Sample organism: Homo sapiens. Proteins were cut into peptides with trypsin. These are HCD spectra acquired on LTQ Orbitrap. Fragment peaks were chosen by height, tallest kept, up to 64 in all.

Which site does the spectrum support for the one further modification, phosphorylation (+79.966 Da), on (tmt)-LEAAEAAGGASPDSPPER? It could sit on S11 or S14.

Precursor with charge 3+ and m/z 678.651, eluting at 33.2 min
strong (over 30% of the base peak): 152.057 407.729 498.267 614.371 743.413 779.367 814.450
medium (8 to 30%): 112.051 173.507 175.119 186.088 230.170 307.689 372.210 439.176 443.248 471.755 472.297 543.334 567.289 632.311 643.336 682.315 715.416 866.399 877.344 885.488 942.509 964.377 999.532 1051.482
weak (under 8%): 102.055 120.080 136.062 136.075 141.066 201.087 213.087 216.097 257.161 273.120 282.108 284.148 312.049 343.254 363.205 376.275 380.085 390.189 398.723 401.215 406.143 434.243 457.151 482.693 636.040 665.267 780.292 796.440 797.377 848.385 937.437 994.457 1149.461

The modification is placed on S14, which gives (tmt)-LEAAEAAGGASPDS(ph)PPER. y7 2+ at 439.176, y5 at 665.267 and y7 at 877.344 can be matched with the modification on S14, but not with it on S11.

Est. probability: 0.99
Annotated peaks:
102.055: imm(E)
175.119: y1
186.088: internal AGG
201.087: internal EA
213.087: internal PD
216.097: internal GAS
230.170: intact tag
273.120: internal GGAS
284.148: y5-H3PO4 2+
343.254: b1
380.085: internal PDS(ph)
390.189: y7-H3PO4 2+
401.215: y3
439.176: y7 2+
472.297: b2
482.693: y8 2+
498.267: y4
543.334: b3
567.289: y5-H3PO4
614.371: b4
665.267: y5
682.315: y6-H3PO4
715.416: a5
743.413: b5
779.367: y7-H3PO4
780.292: y6
796.440: b6-H2O
814.450: b6
866.399: y8-H3PO4
877.344: y7
885.488: b7
937.437: y9-H3PO4
942.509: b8
964.377: y8
994.457: y10-H3PO4
999.532: b9
1051.482: y11-H3PO4
1149.461: y11